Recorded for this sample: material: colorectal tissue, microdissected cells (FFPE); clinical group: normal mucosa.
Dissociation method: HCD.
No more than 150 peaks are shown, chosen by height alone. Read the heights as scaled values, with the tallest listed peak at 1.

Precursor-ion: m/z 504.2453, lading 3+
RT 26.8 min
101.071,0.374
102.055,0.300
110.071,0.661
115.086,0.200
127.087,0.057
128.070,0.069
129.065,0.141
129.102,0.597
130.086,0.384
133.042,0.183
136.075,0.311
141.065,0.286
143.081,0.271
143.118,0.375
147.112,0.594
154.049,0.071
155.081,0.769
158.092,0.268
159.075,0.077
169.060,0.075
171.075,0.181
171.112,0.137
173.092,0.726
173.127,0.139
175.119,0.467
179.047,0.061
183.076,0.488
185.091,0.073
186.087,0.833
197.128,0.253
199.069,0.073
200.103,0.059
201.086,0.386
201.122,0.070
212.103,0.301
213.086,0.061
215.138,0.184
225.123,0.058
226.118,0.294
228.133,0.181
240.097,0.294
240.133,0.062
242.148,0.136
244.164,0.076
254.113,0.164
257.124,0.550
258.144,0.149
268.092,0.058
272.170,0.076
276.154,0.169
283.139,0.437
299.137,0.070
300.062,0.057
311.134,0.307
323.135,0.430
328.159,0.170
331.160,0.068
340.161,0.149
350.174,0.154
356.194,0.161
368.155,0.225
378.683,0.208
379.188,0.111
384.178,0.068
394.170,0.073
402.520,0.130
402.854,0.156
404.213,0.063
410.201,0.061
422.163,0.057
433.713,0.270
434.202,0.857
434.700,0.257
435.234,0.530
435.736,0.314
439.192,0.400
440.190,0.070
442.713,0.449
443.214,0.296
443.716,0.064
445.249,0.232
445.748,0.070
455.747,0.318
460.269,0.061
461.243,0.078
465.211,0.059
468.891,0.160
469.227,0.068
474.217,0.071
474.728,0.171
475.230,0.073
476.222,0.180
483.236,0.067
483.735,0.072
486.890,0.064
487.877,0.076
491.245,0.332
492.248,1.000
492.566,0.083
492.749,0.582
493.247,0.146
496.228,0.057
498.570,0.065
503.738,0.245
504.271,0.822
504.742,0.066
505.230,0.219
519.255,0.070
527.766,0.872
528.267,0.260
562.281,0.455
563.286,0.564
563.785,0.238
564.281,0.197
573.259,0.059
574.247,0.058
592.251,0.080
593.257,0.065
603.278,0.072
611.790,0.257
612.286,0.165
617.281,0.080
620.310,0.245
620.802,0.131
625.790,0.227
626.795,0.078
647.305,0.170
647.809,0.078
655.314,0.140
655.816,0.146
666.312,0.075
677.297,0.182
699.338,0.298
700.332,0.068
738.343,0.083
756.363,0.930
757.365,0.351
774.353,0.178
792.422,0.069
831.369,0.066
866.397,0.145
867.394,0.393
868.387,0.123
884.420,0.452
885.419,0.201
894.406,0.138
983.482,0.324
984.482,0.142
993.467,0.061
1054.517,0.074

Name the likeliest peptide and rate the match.
EAANAAVQGHASQEK, 0.99

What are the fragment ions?
101.071 imm(Q), 102.055 a1, 110.071 imm(H), 115.086 internal AA-28, 129.102 y1-18, 130.086 y1-17, 141.065 internal AS-18, 143.081 internal AA, 143.118 internal AV-28, 147.112 y1, 158.092 internal AN-28, 159.075 internal AS, 171.112 internal AV, 173.092 a2, 183.076 b2-18, 186.087 internal AN, 201.086 b2, 228.133 internal VQ, 242.148 internal AAV, 254.113 b3-18, 257.124 internal AAN, 258.144 y2-18, 276.154 y2, 328.159 internal AANA, 350.174 y6^2, 356.194 internal NAAV, 368.155 b4-18, 378.683 y7^2, 379.188 y7^2 13C, 404.213 y3, 433.713 y8-18^2, 434.202 y8-17^2, 434.700 y8-17^2 13C, 439.192 b5-18, 442.713 y8^2, 443.214 y8^2 13C, 443.716 y8^2 13C2, 474.217 y4-17, 483.236 y9-18^2, 483.735 y9-17^2, 491.245 y4, 492.248 y9^2, 492.749 y9^2 13C, 493.247 y9^2 13C2, 498.570 prec-17^3, 519.255 y10-17^2, 527.766 y10^2, 528.267 y10^2 13C, 562.281 y5, 563.286 y11^2, 563.785 y11^2 13C, 611.790 y12-17^2, 612.286 y12-17^2 13C, 620.310 y12^2, 647.305 y13-17^2, 647.809 y13-17^2 13C, 655.816 y13^2, 699.338 y6, 738.343 b8-17, 756.363 y7, 757.365 y7 13C, 867.394 y8-17, 884.420 y8, 885.419 y8 13C, 983.482 y9, 984.482 y9 13C, 1054.517 y10